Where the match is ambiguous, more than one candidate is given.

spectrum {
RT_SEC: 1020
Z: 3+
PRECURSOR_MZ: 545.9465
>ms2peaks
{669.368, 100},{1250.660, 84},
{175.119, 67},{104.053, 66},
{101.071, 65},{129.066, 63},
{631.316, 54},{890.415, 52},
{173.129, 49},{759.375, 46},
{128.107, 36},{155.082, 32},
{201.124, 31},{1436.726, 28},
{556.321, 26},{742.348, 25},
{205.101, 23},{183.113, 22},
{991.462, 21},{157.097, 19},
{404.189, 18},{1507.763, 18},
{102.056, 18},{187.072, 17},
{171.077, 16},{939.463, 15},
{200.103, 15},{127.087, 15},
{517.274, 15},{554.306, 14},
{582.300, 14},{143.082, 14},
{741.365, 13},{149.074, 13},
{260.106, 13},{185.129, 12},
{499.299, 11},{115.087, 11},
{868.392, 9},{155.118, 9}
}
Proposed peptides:
- GAAGEPGRDGVP[Oxidation]GGPGIR	toss-up, 40%
Measured neutral mass: 1634.818 Da
Fragment annotation: a2 101.07, immonium E 102.06, internal AA-CO 115.09, internal PG-CO 127.09, b2 129.07, internal AA 143.08, internal PG 155.08, internal GV 157.10, internal P[Oxidation]G 171.08, y1 175.12, internal GE 187.07, b3 200.10, y5 499.30, y6 556.32, internal PGRDGV 582.30, y7 669.37, b10 868.39, y13 1250.66, y15 1436.73, y16 1507.76

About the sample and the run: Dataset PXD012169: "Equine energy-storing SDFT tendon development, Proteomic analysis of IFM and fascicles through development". The sample originates from Equus caballus. The sample: material: superficial digital flexor tendon interfascicular matrix; time: 1-2 years. Enzymatic digestion was performed using trypsin. Data acquired on Q Exactive.